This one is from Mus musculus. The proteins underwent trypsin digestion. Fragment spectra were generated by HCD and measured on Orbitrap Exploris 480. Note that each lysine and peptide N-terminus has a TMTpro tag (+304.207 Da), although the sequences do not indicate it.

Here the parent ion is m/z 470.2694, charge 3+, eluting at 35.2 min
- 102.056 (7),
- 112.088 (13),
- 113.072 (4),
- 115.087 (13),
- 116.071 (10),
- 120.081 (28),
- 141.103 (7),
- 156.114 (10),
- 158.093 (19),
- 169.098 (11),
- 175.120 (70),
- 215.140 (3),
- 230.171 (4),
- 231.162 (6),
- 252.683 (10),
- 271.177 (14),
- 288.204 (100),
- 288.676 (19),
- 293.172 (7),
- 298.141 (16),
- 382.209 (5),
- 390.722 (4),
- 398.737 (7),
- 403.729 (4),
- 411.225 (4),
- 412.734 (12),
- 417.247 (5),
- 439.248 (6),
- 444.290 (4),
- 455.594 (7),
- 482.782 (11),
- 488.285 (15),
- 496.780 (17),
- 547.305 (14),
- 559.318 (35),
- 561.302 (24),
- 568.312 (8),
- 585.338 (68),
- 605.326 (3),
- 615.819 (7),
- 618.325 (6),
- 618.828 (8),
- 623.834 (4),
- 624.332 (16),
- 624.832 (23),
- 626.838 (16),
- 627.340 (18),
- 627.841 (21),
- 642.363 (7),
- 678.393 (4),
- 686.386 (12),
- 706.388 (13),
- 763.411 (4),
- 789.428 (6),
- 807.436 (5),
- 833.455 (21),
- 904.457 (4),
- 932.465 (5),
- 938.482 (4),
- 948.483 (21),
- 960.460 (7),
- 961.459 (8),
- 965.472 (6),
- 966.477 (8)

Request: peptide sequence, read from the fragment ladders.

With m/z 470.2694 and charge 3+, the precursor has a neutral mass of 1407.786 Da.

Series: y; read from: C-terminus; start: water plus a proton (19.018):
y1 175.120: +156.102 = R
y2 288.204: +113.084 = L/I
y3 417.247: +129.043 = E
y4 488.285: +71.038 = A
y5 585.338: +97.053 = P
y6 686.386: +101.048 = T
y7 833.455: +147.069 = F
y8 948.483: +115.028 = D
How far from the last y ion to MH+? 460.31 = R with the terminal +304.21

The sequence assigned to this spectrum is RDFTPAELR, and its computed mass is 1407.780 Da. These steps cannot tell L from I.

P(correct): 0.99
Peak assignments: 175.120 is y1; 288.204 is y2; 417.247 is y3; 488.285 is y4; 585.338 is y5; 293.172 is y5^2; 686.386 is y6; 833.455 is y7; 948.483 is y8; 231.162 is b1^2; 288.676 is b2^2; 412.734 is b4^2; 496.780 is b6^2; 561.302 is b7^2; 158.093 is y1-NH3; 271.177 is y2-NH3; 568.312 is y5-NH3; 559.318 is b2-NH3; 706.388 is b3-NH3; 807.436 is b4-NH3; 403.729 is b4-H2O^2; 141.103 is internal-PA-CO; 169.098 is internal-PA; 298.141 is internal-PAE; 411.225 is internal-PAEL; 102.056 is immonium E; 112.088 is immonium R-NH3; 120.081 is immonium F